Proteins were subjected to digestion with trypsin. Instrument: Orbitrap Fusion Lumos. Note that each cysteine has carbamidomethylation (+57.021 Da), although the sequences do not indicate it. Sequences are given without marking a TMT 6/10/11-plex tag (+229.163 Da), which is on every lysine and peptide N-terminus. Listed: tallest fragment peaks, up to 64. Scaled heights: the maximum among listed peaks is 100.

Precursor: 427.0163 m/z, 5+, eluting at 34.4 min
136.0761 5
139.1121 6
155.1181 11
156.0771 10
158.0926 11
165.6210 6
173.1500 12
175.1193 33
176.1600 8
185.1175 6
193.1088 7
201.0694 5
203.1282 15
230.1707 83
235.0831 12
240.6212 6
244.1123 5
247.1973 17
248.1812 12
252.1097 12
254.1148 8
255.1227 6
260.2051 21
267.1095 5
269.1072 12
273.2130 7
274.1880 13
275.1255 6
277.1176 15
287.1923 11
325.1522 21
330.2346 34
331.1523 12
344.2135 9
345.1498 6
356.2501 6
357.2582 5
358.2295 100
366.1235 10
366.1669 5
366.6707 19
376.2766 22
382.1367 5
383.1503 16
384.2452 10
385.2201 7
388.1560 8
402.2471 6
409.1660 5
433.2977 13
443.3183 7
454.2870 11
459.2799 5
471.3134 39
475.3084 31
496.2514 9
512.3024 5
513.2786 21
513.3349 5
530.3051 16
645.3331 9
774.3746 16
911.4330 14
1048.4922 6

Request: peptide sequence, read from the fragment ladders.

The precursor is at m/z 427.0163, its charge is 5+, and its neutral mass is 2130.045 Da.

Reading the y ions from the C-terminus, with water plus a proton (19.018) as the start:
y1 175.1193: +156.1015 = R
y2 274.1880: +99.0687 = V
y3 402.2471: +128.0591 = Q
y4 530.3051: +128.0580 = Q
y5 645.3331: +115.0280 = D
y6 774.3746: +129.0415 = E
y7 911.4330: +137.0584 = H
y8 1048.4922: +137.0592 = H
From the last y ion to the whole peptide (MH+): 1082.56 = a gap (residues unknown)

b ladder, read from the N-terminal end, beginning with a proton (1.007):
b1 358.2295: +357.2222 = Q with the terminal +229.16
b2 471.3134: +113.0839 = L/I

The complement of y 1048.4922 lies 612.25 from b 471.3134: a gap (residues unknown)

What the steps support is QL{612.25}HHEDQQVR; they leave the rest open. I and L are not distinguished.

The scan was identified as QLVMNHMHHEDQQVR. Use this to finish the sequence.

VMNHM weighs 612.251, for the gap of 612.25.
The whole peptide comes to 2130.041 Da, against 2130.045 measured.

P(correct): 99%
Peak identities: b1 (358.2295), intact tag (230.1707), b2 (471.3134), a1 (330.2346), y1 (175.1193), y4-NH3 (513.2786), MNH internal (383.1503), y6 (774.3746), y4 (530.3051), y7 (911.4330), y2 (274.1880), b2-NH3 (454.2870), y1-NH3 (158.0926), b10 3+ (496.2514), y5 (645.3331), a2 (443.3183), y3-NH3 (385.2201), y8 (1048.4922), y3 (402.2471), HED internal (382.1367)